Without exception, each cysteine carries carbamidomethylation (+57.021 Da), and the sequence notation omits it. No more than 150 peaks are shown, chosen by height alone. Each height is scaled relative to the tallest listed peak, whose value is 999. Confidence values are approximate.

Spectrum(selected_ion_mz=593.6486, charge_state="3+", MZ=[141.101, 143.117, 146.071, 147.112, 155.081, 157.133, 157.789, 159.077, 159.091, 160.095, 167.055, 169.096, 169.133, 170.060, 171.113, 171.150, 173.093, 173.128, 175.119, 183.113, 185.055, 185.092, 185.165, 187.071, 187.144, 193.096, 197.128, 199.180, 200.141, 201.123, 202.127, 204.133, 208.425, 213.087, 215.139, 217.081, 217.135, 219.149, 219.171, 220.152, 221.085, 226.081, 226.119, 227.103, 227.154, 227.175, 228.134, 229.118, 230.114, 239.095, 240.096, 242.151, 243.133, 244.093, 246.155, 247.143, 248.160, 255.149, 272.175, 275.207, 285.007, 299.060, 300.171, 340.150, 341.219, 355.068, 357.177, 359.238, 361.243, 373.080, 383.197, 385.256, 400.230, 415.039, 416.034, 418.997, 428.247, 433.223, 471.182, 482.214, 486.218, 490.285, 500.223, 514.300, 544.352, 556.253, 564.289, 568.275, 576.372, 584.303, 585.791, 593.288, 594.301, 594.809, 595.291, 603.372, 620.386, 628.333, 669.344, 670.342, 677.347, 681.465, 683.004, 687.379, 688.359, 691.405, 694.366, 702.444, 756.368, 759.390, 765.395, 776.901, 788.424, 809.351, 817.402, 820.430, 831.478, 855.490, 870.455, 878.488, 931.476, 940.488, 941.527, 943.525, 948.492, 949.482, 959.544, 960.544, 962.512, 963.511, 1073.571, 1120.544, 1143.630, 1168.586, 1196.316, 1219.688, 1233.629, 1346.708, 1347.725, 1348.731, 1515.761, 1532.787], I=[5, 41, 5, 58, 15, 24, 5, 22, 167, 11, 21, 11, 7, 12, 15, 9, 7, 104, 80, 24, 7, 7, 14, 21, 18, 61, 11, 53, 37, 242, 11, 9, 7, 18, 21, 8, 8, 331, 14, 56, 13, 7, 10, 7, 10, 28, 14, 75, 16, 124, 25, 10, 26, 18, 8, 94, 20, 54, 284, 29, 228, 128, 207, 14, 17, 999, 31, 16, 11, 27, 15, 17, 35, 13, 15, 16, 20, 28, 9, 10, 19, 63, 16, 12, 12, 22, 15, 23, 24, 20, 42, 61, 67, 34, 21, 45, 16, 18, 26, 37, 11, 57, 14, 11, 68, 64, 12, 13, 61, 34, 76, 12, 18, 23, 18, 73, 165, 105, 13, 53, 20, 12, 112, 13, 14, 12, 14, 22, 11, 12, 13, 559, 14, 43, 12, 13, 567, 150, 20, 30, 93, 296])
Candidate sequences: {"FVWLIGDQEDTTVKK": 0.99}
Calculated monoisotopic mass: 1777.9251 Da | Intensity explained: 33% | Bonds covered: 9 of 14 | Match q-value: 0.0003 | Protein match: Deoxyribonuclease gamma (DNASE1L3, Q13609) | Protein positions: 213-227 | Protein's organism: Homo sapiens | Precursor neutral mass: 1777.924 Da | Order taken from the database: F1-V2, G6-D7, E9-D10, T11-V13
Ion assignments: 147.112 = y(1); 275.207 = y(2); 576.372 = y(5); 820.430 = y(7); 948.492 = y(8); 1120.544 = y(10); 1233.629 = y(11); 1346.708 = y(12); 1532.787 = y(13); 247.143 = b(2); 433.223 = b(3); 931.476 = y(8)-NH3; 1515.761 = y(13)-NH3; 219.149 = a(2); 159.091 = imm(W); 160.095 = imm(W) isotope; 220.152 = a(2) isotope

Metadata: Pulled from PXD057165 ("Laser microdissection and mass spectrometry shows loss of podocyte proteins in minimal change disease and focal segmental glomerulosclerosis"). Biological source: Homo sapiens. The sample: material: kidney glomeruli (laser-microdissected, FFPE biopsy); clinical group: membranous nephropathy. The peptides come from proteins digested with trypsin. Instrument used: Q Exactive.